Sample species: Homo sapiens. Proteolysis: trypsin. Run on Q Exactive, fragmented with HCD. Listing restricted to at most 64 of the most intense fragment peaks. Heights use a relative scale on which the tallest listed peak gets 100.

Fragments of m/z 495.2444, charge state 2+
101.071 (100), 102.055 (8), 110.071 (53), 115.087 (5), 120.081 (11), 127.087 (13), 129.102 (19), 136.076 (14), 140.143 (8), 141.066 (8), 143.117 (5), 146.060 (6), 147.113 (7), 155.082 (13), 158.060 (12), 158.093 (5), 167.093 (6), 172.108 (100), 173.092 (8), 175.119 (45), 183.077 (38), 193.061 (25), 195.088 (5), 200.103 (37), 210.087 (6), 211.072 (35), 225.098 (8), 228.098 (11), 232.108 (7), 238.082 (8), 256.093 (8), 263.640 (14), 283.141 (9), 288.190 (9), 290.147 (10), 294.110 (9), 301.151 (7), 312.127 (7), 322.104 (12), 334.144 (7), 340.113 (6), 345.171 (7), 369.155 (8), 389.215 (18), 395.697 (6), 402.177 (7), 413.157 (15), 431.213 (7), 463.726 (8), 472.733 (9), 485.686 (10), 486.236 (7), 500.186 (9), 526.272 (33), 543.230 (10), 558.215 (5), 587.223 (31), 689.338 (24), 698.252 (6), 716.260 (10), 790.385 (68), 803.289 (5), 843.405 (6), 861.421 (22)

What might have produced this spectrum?
[Carbamidomethyl]-AATYHVDR
Conf.: 0.85

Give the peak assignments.
101.07  a1
110.07  immonium H
136.08  immonium Y
155.08  internal AT-H2O
158.09  y1-NH3
172.11  a2
173.09  internal AT
175.12  y1
200.10  b2
263.64  y4 2+
283.14  b3-H2O
290.15  y2
301.15  b3
345.17  y5 2+
389.22  y3
395.70  y6 2+
402.18  internal TYH
431.21  y7 2+
486.24  prec-H2O 2+
526.27  y4
689.34  y5
790.39  y6
843.41  y7-H2O
861.42  y7

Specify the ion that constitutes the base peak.
m/z 101.071 represents a1, namely the first residue (A), charge 1+, minus CO.